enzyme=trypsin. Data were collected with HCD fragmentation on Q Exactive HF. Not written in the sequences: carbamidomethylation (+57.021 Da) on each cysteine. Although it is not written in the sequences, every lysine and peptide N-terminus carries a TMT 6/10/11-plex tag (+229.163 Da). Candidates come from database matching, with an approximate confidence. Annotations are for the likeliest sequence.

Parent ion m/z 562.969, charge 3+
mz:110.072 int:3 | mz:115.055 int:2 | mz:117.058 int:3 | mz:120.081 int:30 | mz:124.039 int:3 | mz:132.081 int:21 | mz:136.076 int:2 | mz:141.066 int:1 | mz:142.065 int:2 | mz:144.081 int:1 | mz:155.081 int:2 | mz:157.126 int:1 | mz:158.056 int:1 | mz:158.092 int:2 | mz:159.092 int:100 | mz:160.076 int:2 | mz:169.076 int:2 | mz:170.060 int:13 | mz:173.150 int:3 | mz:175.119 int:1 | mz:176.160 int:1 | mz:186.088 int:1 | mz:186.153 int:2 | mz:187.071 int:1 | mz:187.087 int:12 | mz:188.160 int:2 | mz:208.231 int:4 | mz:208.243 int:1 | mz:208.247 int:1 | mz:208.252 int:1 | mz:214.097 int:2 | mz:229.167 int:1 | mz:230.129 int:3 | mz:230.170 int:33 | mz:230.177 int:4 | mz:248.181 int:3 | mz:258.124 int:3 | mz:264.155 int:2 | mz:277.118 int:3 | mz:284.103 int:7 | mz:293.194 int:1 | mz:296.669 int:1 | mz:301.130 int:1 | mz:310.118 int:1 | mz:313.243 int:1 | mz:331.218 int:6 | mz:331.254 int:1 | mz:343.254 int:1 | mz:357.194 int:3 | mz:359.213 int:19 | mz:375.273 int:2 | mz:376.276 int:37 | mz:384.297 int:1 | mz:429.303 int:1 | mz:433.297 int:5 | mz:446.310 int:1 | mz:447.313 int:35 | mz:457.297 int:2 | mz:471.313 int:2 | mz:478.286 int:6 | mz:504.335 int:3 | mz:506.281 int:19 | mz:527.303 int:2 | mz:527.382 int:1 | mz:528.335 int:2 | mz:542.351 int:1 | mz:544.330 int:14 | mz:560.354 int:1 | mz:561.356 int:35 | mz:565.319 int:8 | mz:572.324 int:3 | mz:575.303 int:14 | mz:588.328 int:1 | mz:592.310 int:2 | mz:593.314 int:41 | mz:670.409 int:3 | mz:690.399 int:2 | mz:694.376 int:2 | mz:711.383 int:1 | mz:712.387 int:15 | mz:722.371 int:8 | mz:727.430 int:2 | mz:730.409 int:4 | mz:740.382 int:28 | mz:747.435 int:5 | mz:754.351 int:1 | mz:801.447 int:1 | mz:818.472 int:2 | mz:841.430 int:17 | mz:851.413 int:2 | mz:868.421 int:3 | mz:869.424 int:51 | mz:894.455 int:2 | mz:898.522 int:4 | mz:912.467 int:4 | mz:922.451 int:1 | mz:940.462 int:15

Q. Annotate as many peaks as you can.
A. 376.276 y1 +K, 447.313 y2 +A, 561.356 y3 +N, 747.435 y4 +W, 818.472 y5 +A, 359.213 b1 +E, 506.281 b2 +F, 593.314 b3 +S, 740.382 b4 +F, 869.424 b5 +E, 940.462 b6 +A, 429.303 y2-H2O, 544.330 y3-NH3, 730.409 y4-NH3, 801.447 y5-NH3, 575.303 b3-H2O, 722.371 b4-H2O, 851.413 b5-H2O, 922.451 b6-H2O, 331.218 a1, 478.286 a2, 565.319 a3, 712.387 a4, 841.430 a5, 912.467 a6, 158.092 int(NA-CO), 186.088 int(NA), 230.129 int(AW-CO), 258.124 int(AW), 277.118 int(FE), 301.130 int(WN), 120.081 imm F, 159.092 imm W, 230.170 cleaved tag

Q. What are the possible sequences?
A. EFSFEAWNAK (very strong)

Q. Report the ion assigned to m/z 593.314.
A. mz=593.314; ion=b3; description=the first 3 residues (EFS), charge 1+

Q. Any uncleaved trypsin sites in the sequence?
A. Missed cleavages: none.